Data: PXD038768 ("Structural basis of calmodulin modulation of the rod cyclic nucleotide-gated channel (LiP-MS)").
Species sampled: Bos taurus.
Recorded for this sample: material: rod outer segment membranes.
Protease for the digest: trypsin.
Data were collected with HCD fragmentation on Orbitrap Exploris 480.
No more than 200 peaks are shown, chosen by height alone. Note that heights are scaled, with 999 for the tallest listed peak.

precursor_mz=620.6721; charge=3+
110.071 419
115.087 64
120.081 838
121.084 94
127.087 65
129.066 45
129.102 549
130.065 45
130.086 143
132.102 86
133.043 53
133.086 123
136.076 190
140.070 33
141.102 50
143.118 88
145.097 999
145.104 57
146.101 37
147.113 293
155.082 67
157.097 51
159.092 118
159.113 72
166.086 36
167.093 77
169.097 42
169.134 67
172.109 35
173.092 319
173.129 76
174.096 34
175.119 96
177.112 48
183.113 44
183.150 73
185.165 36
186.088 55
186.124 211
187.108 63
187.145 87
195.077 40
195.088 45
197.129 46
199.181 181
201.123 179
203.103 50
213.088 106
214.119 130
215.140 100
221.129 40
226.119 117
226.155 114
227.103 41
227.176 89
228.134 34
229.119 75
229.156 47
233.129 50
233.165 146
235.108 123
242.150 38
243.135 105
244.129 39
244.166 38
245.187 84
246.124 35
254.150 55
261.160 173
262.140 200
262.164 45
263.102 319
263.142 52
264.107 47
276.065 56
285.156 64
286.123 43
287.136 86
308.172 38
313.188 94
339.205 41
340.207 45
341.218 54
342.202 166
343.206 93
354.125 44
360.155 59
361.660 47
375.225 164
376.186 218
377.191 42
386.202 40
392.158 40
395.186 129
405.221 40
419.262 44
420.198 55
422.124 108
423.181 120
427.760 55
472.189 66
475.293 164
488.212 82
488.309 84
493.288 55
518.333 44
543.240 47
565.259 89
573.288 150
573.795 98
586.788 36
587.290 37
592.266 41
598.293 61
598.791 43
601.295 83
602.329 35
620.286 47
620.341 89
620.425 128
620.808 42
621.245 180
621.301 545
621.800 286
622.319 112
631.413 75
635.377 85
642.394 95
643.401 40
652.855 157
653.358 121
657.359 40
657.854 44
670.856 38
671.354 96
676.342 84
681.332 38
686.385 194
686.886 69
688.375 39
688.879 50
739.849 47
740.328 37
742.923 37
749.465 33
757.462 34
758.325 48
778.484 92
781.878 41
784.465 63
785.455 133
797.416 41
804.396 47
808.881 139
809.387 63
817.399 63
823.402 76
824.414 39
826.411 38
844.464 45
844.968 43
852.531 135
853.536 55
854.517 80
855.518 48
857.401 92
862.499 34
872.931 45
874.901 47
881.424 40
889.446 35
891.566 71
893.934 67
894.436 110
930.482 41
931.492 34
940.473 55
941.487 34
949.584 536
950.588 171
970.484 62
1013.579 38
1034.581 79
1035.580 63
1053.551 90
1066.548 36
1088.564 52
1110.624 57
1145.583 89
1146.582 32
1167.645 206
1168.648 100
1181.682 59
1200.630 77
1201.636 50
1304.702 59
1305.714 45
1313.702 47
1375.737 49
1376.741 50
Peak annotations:
  147.11 y1 +K
  262.14 y2 +D
  375.23 y3 +L
  488.31 y4 +I
  635.38 y5 +F
  862.50 y7 +NL
  1110.62 y9 +FT
  1167.65 y10 +G
  1304.70 y11 +H
  652.86 y11²⁺
  1375.74 y12 +A
  688.38 y12²⁺
  844.46 y15²⁺ +NVV
  173.09 b2 +TA
  287.14 b3 +N
  386.20 b4 +V
  129.10 y1-H2O
  130.09 y1-NH3
  244.13 y2-H2O
  155.08 b2-H2O
  676.34 b7-NH3
  145.10 a2
  285.16 ANV internal
  308.17 VAH internal
  313.19 NVV internal
  342.20 ILD internal
  110.07 imm H
  120.08 imm F
  121.08 imm F M+1
  146.10 a2 M+1
  174.10 b2 M+1
  263.14 y2 M+1
  653.36 y11²⁺ M+1
  688.88 y12²⁺ M+1
  844.97 y15²⁺ M+1
  1168.65 y10 M+1
  1305.71 y11 M+1
  1376.74 y12 M+1
Peptide call: TANVVAHGFTNLFILDK
Probability correct: 0.99
Mods: none | Formula: C86H134N22O24 | Theoretical neutral mass: 1858.9941 Da | Intensity explained: 32% | Bonds covered: 13 of 16 | Precursor neutral mass: 1858.994 Da | Residues whose order the peaks leave open: T1-A2, F9-T10, N11-L12